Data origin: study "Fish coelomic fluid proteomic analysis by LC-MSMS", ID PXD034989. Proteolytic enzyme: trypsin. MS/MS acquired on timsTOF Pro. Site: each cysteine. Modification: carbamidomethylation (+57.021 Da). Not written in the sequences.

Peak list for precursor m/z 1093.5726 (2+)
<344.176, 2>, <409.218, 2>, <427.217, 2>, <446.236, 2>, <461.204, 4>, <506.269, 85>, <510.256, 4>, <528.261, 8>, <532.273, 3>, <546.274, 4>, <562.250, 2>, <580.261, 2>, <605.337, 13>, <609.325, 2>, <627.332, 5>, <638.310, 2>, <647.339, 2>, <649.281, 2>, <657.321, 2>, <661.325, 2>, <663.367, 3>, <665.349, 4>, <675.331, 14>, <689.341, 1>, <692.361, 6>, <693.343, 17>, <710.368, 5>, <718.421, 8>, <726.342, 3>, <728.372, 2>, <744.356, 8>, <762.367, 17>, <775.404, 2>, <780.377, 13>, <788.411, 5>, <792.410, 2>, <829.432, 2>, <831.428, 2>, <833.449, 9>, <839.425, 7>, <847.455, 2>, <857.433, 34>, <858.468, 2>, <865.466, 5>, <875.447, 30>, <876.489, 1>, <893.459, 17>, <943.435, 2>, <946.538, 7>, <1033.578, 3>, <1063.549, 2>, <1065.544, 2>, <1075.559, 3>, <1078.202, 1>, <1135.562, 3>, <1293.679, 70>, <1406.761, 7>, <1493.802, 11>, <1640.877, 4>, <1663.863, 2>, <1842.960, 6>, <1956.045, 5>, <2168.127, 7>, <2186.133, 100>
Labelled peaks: 409.218 = y_3, 506.269 = y_4, 605.337 = y_5, 718.421 = y_6, 833.449 = y_7, 946.538 = y_8, 1033.578 = y_9, 1293.679 = y_11, 647.339 = y_11++, 1406.761 = y_12, 1493.802 = y_13, 1640.877 = y_14, 1842.960 = y_16, 1956.045 = y_17, 344.176 = b_3, 546.274 = b_5, 693.343 = b_6, 780.377 = b_7, 893.459 = b_8, 427.217 = b_4-H2O, 528.261 = b_5-H2O, 675.331 = b_6-H2O, 762.367 = b_7-H2O, 875.447 = b_8-H2O, 1135.562 = b_10-H2O, 665.349 = a_6, 865.466 = a_8, 2186.133 = p
Peptide candidates:
1. TELTTFSLPYSLDLVPSFR, probability 80%
2. TELTTFSLPYSIDLVPSFR, probability 15%
Leucine and isoleucine cannot be told apart here.
Precursor neutral mass: 2185.131 Da